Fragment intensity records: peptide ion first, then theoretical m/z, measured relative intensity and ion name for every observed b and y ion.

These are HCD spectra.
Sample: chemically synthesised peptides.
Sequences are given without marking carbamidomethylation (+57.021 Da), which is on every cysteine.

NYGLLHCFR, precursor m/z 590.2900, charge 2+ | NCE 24
175.1190 8 y1
278.1135 47 b2
310.1421 4 y4^2
322.1874 8 y2
335.1350 45 b3
366.6841 5 y5^2
423.2262 8 y6^2
448.2191 32 b4
451.7369 75 y7^2
482.2180 28 y3
533.2686 47 y8^2
561.3031 10 b5
619.2769 87 y4
698.3621 15 b6
732.3610 69 y5
845.4451 20 y6
858.3927 4 b7
902.4665 100 y7
1005.4611 4 b8
1065.5299 2 y8

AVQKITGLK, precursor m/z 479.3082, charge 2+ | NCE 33
147.1128 50 y1
171.1128 42 b2
260.1969 9 y2
299.1714 16 b3
317.2183 24 y3
330.2262 2 y6^2
394.2554 16 y7^2
418.2660 59 y4
427.2664 2 b4
443.7896 28 y8^2
531.3501 57 y5
540.3504 8 b5
641.3981 16 b6
659.4450 86 y6
698.4196 12 b7
787.5036 100 y7
811.5036 5 b8
886.5720 5 y8

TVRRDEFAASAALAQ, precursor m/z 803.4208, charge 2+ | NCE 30
147.0764 39 y1
218.1135 36 y2
331.1976 7 y3
357.2245 4 b3
402.2347 5 y4
473.2718 4 y5
488.2540 3 b8^2
513.3256 5 b4
523.7725 8 b9^2
560.3038 3 y6
567.2885 9 b10^2
602.8071 22 b11^2
628.3525 25 b5
631.3409 3 y7
638.3256 82 b12^2
694.8677 100 b13^2
703.3628 6 y13^2
730.3862 92 b14^2
752.8970 3 y14^2
757.3951 4 b6
1275.6440 3 b12
1388.7281 3 b13
1459.7653 3 b14

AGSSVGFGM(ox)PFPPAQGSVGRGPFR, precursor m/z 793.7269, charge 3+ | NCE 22
175.1190 1 y1
216.0979 1 b3
303.1299 3 b4
402.1983 10 b5
459.2198 2 b6
466.7567 1 y9^2
530.7859 2 y10^2
606.2882 5 b7
614.8309 3 y12^2
663.3573 20 y13^2
736.8915 3 y14^2
785.4178 100 y15^2
810.3451 12 b9
858.9355 9 y16^2
887.4463 45 y17^2
960.9805 16 y18^2
989.4913 57 y19^2
1039.0254 7 y20^2
1054.4662 3 b11

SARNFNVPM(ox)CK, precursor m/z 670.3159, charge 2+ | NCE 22
147.1128 5 y1
307.1435 15 y2
315.1775 5 b3
551.2316 100 y4
576.2889 3 b5
591.2814 3 y9^2
597.2631 5 b10^2
650.3000 8 y5
690.3318 8 b6
789.4002 99 b7
1025.4543 3 y8
1033.4884 10 b9
1193.5190 6 b10

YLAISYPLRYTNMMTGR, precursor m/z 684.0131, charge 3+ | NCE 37
175.1190 19 y1
277.1547 43 b2
348.1918 10 b3
670.3341 18 y11^2
751.8658 15 y12^2
795.3818 57 y13^2
810.3597 7 y7
851.9238 25 y14^2
887.4424 100 y15^2
943.9844 14 y16^2
973.4230 14 y8

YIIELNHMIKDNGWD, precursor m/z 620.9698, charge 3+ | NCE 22
134.0448 6 y1
277.1547 41 b2
320.1241 4 y2
377.1456 2 y3
390.2387 3 b3
442.2372 1 b7^2
519.2813 2 b4
558.2505 1 y9^2
671.8141 6 y11^2
734.3104 3 y6
736.3354 14 y12^2
771.3927 2 b13^2
792.8774 100 y13^2
847.3945 3 y7
849.4194 9 y14^2
883.4672 1 b7
978.4349 2 y8
1014.5077 1 b8
1115.4939 1 y9
1127.5918 2 b9